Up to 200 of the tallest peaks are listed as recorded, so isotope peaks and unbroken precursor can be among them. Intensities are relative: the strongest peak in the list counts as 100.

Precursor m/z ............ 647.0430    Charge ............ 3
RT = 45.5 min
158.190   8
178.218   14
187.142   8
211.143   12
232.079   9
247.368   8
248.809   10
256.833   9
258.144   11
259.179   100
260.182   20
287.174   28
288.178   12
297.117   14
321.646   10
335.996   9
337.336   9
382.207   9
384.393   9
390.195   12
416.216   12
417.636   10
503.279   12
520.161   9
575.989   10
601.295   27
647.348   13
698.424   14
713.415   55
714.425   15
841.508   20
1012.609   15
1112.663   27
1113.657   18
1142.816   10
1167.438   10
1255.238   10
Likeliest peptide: (+26)-LFEQGIITGIKPILNEK - highly likely
Calculated mass: 1938.1190 Da
Precursor error: -6.1 ppm
Explained intensity: 62%
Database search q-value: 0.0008
From protein: Transcriptional regulator, AsnC family (Fjoh_4658, A5FAV6)
Organism: Flavobacterium johnsoniae
Measured neutral mass: 1938.107 Da
Order taken from the database: L1-F2, T8-I10, P12-I13, N15-K17
Explained peaks: 211.14 [int PI]; 258.14 [y2-H2O]; 259.18 [a2]; 260.18 [a2 iso1]; 287.17 [b2]; 288.18 [b2 iso1]; 390.20 [y3]; 416.22 [b3]; 503.28 [y4]; 601.30 [b5]; 698.42 [y13(2+)]; 713.42 [y6]; 841.51 [y7]; 1112.66 [y10]; 1113.66 [y10 iso1]

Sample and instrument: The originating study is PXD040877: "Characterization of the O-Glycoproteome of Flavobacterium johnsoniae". Sampled organism(s): Flavobacterium johnsoniae UW101. Experimental condition: strain: UW101; material: soluble fraction; extract: SDS-PAGE gel bands, trypsin digest. Peptides were generated by digestion with trypsin. The instrument used was Orbitrap Fusion Lumos.